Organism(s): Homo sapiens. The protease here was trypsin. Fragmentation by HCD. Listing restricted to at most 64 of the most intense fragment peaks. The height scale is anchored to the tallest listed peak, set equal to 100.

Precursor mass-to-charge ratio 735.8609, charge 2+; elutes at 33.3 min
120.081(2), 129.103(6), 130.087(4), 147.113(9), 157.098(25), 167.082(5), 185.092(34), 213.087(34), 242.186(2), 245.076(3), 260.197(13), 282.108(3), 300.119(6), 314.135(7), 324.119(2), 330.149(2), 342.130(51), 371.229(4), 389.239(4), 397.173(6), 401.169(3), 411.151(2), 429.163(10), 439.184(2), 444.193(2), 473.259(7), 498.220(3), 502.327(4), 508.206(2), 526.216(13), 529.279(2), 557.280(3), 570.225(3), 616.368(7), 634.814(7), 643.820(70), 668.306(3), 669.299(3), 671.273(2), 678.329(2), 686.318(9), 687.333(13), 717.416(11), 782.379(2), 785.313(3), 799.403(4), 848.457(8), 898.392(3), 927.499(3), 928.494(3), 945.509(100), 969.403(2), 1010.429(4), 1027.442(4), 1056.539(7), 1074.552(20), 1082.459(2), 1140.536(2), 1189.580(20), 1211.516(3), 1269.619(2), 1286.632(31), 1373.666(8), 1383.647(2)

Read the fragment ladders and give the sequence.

Precursor m/z 735.8609 at 2+ works out to 1469.707 Da neutral mass.

y ions read from the C-terminal end; the starting point is water plus a proton (19.018):
y1 147.113: +128.095 = K
y2 260.197: +113.084 = L/I
y3 389.239: +129.042 = E
y4 502.327: +113.088 = L/I
y5 616.368: +114.041 = N
y6 717.416: +101.048 = T
y7 848.457: +131.041 = M
y8 945.509: +97.052 = P
y9 1074.552: +129.043 = E
y10 1189.580: +115.028 = D
y11 1286.632: +97.052 = P
y12 1373.666: +87.034 = S
MH+ - last y ion: 97.05 = P

With a proton (1.007) as the starting point, the b ladder from the N-terminus reads:
b2 185.092: +184.085 = a gap that may be P + S (this step gives no order)
b4 397.173: +212.081 = a gap that may be D + P (this step gives no order)
b5 526.216: +129.043 = E
b ion 969.403: +443.187 = an open gap
b ion 1211.516: +242.113 = a gap that may be E + L/I, or N + Q (this step gives no order)
From the final b ion to the full peptide (MH+, water subtracted): 241.19 = a gap that may be K + L/I (this step gives no order)

PSPDEPMTNLELK matches; calculated mass 1469.707 Da. Caveat: nothing in these steps tells L from I.

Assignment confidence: confident, 99%
Identified fragments: y1 at 147.113 | y2 at 260.197 | y3 at 389.239 | y4 at 502.327 | y5 at 616.368 | y6 at 717.416 | y7 at 848.457 | y8 at 945.509 | y8(2+) at 473.259 | y9 at 1074.552 | y10 at 1189.580 | y11 at 1286.632 | y11(2+) at 643.820 | y12 at 1373.666 | y12(2+) at 687.333 | b2 at 185.092 | b4 at 397.173 | b5 at 526.216 | b9 at 969.403 | b11 at 1211.516 | y1-18 at 129.103 | y1-17 at 130.087 | y2-18 at 242.186 | y3-18 at 371.229 | y8-18 at 927.499 | y9-18 at 1056.539 | y11-18(2+) at 634.814 | y12-18(2+) at 678.329 | b2-18 at 167.082 | b5-18 at 508.206 | a2 at 157.098 | a5 at 498.220 | internal PD at 213.087 | internal DE at 245.076 | internal SPD-18 at 282.108 | internal SPD at 300.119 | internal PDE-18 at 324.119 | internal PMT at 330.149 | internal PDE at 342.130 | internal SPDE at 429.163 | internal PDEP at 439.184 | internal PMTN at 444.193 | internal PMTNL at 557.280 | internal PDEPM at 570.225 | internal PDEPMT at 671.273 | internal PMTNLE at 686.318